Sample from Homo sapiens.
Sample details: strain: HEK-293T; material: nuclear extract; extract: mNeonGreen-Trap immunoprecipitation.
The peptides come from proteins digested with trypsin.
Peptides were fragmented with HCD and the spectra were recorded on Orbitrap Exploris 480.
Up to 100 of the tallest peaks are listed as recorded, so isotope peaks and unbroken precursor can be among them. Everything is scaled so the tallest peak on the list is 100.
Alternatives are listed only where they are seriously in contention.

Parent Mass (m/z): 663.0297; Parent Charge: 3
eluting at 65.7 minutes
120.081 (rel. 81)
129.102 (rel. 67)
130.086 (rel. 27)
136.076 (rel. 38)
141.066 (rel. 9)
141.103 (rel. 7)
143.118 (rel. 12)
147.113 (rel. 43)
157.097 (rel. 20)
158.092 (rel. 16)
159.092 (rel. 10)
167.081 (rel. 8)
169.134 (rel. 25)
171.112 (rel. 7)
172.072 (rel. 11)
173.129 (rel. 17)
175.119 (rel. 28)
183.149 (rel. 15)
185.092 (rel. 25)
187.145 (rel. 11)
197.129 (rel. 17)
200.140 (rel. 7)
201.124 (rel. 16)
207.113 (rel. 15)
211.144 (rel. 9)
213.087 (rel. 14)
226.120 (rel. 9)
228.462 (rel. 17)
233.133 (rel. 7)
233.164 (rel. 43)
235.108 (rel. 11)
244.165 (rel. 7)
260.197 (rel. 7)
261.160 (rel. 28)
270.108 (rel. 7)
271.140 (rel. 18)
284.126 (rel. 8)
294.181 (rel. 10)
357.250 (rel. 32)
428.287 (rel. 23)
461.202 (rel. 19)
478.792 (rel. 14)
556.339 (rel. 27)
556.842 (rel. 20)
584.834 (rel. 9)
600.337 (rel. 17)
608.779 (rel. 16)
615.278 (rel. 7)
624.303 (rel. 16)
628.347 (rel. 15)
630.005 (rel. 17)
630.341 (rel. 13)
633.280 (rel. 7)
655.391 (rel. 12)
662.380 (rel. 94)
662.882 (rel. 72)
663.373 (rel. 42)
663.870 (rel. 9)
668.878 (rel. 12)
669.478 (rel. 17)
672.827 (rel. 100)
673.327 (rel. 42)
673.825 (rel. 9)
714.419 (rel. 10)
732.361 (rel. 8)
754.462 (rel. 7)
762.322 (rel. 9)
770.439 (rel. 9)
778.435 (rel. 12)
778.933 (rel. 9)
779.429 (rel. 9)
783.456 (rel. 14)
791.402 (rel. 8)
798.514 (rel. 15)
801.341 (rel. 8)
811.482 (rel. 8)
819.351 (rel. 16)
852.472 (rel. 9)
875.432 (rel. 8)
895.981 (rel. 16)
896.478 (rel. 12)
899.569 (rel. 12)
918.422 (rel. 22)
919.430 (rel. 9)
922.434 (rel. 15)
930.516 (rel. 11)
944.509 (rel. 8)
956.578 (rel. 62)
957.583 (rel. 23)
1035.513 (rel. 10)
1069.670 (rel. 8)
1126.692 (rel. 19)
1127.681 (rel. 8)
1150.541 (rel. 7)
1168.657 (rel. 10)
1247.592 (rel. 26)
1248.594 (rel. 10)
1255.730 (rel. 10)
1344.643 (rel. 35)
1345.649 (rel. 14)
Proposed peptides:
1. VPSFETAEGIGTELKAPLK [almost certain]
PTMs: none
Formula: C90H147N21O29
Mass error: -0.0 ppm
Explained intensity: 34%
Bonds covered: 15 of 18
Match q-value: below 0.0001
From protein: Proton-coupled zinc antiporter SLC30A9, mitochondrial (SLC30A9, Q6PML9)
Measured neutral mass: 1986.067 Da
Order taken from the database: F4-E5, T6-A7, L14-K15
Fragment matches: 147.113 y1, 260.197 y2, 357.250 y3, 428.287 y4, 669.478 y6, 798.514 y7, 899.569 y8, 956.578 y9, 478.792 y9^2+, 1069.670 y10, 1126.692 y11, 1255.730 y12, 714.419 y14^2+, 852.472 y16^2+, 895.981 y17^2+, 944.509 y18^2+, 630.005 y18^3+, 197.129 b2, 732.361 b7, 918.422 b9, 129.102 y1-18, 130.086 y1-17, 169.134 a2, 461.202 internal-PSFE, 120.081 immonium F, 630.341 y18^3+ isotope, 896.478 y17^2+ isotope, 919.430 b9 isotope, 957.583 y9 isotope
Apparently also in the isolation window: LFVGNLPPDITEEEMRK [z=3] - 261.160 b2, 922.434 y7, 1035.513 y8, 1150.541 y9, 1247.592 y10, 1344.643 y11